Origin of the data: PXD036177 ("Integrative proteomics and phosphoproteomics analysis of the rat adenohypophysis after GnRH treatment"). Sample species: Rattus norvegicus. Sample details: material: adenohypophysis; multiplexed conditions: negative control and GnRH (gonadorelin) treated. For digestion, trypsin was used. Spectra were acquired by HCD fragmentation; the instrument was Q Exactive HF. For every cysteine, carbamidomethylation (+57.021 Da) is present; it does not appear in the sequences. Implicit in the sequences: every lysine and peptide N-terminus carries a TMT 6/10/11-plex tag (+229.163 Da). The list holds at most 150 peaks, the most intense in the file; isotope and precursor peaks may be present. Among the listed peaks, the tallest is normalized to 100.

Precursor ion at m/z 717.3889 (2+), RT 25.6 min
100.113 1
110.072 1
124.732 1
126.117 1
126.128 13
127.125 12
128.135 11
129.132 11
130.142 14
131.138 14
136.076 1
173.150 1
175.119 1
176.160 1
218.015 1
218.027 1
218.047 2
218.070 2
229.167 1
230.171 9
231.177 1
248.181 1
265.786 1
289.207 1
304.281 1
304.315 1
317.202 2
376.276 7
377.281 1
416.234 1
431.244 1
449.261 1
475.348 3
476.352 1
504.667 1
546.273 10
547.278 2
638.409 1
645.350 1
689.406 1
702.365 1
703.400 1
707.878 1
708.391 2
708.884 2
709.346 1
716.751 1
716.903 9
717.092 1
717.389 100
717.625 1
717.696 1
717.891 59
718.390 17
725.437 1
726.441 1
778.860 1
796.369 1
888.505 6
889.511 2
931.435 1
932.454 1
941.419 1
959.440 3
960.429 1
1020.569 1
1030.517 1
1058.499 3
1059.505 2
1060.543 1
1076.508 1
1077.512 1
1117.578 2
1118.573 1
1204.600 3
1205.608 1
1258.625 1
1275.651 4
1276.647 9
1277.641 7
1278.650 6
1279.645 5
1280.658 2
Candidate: SGGDYSYVK
Reliability: firm
Formula: C59[13C]8H102N12[15N]2O20
Cleavages seen: 8 of 8
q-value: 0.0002
Protein match: Large neutral amino acids transporter small subunit 2 (Slc7a8, Q9WVR6)
Organism: Rattus norvegicus
Fragment matches:
376.28,y1
475.35,y2
638.41,y3
725.44,y4
888.51,y5
1060.54,y7
1117.58,y8
317.20,b1
431.24,b3
546.27,b4
709.35,b5
796.37,b6
959.44,b7
1058.50,b8
941.42,b7-H2O
289.21,a1
931.44,a7
708.39,prec-H2O^2
717.39,prec^2
136.08,Imm-Y
230.17,tag ion
126.12,tag reporter
126.13,tag reporter
127.13,tag reporter
128.14,tag reporter
129.13,tag reporter
130.14,tag reporter
131.14,tag reporter
231.18,tag ion iso1
377.28,y1 iso1
476.35,y2 iso1
547.28,b4 iso1
717.89,prec^2 iso1
718.39,prec^2 iso2
726.44,y4 iso1
889.51,y5 iso1
1059.51,b8 iso1
1118.57,y8 iso1